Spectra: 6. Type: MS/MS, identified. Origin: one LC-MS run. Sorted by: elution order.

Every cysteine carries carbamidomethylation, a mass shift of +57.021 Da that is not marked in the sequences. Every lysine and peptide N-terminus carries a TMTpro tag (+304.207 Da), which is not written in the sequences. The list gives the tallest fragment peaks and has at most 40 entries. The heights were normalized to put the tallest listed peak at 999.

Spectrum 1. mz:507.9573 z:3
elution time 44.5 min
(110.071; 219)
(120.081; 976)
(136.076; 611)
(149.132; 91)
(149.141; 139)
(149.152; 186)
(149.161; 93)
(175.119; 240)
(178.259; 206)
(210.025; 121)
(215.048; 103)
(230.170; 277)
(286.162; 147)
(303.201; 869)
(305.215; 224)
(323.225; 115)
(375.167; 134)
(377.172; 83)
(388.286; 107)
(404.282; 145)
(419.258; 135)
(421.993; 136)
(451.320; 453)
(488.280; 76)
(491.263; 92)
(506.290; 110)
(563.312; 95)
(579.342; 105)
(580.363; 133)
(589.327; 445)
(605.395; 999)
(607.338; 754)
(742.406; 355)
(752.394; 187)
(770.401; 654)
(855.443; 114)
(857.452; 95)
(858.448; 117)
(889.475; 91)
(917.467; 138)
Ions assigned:
451.32: y1
605.40: y3
303.20: y3++
419.26: b1
506.29: b2
607.34: b3
770.40: b4
917.47: b5
488.28: b2-H2O
589.33: b3-H2O
752.39: b4-H2O
579.34: a3
742.41: a4
889.48: a5
120.08: immonium F
136.08: immonium Y
305.22: cleaved tag
Peptide: NSTYFPGK (confidence 0.99)

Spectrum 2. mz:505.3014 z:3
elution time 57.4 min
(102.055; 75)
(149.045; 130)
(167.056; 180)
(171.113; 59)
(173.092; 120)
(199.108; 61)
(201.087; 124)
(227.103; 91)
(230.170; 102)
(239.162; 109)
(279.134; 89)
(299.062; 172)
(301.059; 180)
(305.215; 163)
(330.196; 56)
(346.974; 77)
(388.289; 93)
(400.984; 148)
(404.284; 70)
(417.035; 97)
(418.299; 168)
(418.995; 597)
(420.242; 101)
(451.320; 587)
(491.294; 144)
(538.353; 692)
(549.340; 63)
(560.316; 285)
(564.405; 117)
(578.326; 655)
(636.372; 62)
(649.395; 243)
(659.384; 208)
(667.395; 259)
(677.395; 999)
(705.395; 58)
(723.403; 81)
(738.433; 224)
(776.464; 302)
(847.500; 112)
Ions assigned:
451.32: y1
538.35: y2
667.40: y3
738.43: y4
491.29: b1
578.33: b2
677.40: b3
776.46: b4
847.50: b5
560.32: b2-H2O
659.38: b3-H2O
649.40: a3
171.11: int(VA)
173.09: int(AE-CO)
201.09: int(AE)
102.06: immonium E
305.22: cleaved tag
Peptide: WSVVAESK (confidence 0.99)

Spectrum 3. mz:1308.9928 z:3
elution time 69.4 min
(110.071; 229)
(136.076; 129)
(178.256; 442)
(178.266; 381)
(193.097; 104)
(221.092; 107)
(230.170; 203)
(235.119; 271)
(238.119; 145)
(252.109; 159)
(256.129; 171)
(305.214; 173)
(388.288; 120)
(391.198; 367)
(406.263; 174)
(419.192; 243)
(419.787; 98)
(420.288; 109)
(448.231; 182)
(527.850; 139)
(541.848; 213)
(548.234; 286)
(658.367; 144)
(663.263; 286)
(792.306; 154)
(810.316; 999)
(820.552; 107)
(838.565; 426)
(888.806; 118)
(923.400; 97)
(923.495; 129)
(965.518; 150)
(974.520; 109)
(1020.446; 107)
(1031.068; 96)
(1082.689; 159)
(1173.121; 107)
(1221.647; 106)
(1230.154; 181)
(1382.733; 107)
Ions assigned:
810.32: y7
923.40: y8
1020.45: y9
406.26: b1
838.57: b2
419.79: b2++
1082.69: b4
541.85: b4++
923.50: b11++
792.31: y7-H2O
820.55: b2-H2O
965.52: b12-NH3++
238.12: int(PTG-H2O)
256.13: int(PTG)
419.19: int(PTGY)
448.23: int(NPHV)
548.23: int(PTGYE)
658.37: int(PHVNPL)
663.26: int(PTGYED)
110.07: immonium H
136.08: immonium Y
305.21: cleaved tag
Peptide: TKPFPWGDGNHTLFHNPHVNPLPTGYEDE (confidence 0.90)

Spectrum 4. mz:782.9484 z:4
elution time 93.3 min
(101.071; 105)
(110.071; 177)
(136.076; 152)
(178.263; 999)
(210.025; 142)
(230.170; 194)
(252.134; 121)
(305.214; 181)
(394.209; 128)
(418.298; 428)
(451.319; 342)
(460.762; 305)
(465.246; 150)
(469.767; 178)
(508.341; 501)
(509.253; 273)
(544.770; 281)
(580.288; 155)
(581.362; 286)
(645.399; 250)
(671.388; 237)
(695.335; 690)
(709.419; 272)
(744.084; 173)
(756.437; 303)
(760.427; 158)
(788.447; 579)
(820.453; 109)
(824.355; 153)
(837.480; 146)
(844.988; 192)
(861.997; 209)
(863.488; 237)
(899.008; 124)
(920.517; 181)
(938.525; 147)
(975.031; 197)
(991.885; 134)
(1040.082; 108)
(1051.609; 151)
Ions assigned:
451.32: y1
508.34: y2
645.40: y3
760.43: y4
418.30: b1
581.36: b2
709.42: b3
837.48: b4
938.53: b5
1051.61: b6
820.45: b4-NH3
920.52: b5-H2O
101.07: immonium Q
110.07: immonium H
136.08: immonium Y
305.21: cleaved tag
Peptide: LYQQTLLQDGLKDMLDHGK (confidence 0.99)

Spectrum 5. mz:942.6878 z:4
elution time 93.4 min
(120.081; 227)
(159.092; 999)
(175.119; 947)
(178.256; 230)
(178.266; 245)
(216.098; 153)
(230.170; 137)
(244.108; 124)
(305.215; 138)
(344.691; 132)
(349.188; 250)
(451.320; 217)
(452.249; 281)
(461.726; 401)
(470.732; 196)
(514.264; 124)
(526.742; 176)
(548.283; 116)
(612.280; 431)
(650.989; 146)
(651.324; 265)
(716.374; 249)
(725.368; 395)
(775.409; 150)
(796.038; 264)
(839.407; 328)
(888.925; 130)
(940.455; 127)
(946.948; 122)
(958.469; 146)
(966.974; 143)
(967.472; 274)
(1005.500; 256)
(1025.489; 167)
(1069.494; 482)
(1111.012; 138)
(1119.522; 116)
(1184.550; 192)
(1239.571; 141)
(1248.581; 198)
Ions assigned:
175.12: y1
344.69: y5++
650.99: y16+++
1119.52: y19++
452.25: b1
612.28: b2
725.37: b3
839.41: b4
940.46: b5
1069.49: b6
514.26: y4-H2O
716.37: y11-H2O++
966.97: y16-H2O++
967.47: y16-NH3++
1111.01: y19-NH3++
548.28: b2-CH4SO
775.41: b4-CH4SO
1005.50: b6-CH4SO
216.10: int(NT)
244.11: int(WG)
120.08: immonium F
159.09: immonium W
305.22: cleaved tag
651.32: y16+++ isotope
Peptide: M[Oxidation]CINTEWGAFGDDGSLEDIRTEFDRELDR (confidence 0.90)

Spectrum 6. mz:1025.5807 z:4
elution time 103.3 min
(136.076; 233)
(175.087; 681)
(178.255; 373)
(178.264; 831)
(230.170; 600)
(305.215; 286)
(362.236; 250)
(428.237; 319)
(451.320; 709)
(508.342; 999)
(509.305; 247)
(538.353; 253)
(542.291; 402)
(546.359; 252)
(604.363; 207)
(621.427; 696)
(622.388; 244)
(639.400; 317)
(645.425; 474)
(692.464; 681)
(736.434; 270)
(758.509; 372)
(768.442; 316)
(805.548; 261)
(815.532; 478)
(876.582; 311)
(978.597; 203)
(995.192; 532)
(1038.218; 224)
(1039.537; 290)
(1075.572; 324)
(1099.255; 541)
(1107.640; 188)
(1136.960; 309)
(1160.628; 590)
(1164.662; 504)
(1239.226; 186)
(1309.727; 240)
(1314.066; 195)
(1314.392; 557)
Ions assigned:
451.32: y1
508.34: y2
621.43: y3
692.46: y4
805.55: y5
876.58: y6
362.24: b1
509.31: b2
622.39: b3
736.43: b4
1039.54: b7
305.22: cleaved tag
Peptide: GFLNSSELSELAAGPDREGSLKDQLALAIGK (confidence 0.90)

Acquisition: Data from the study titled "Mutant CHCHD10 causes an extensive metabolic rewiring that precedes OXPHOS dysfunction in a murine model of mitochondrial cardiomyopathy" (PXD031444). Species: Mus musculus. Conditions of this sample: material: heart. The proteins were cleaved with trypsin. Instrument = Orbitrap Fusion Lumos; fragmentation = HCD.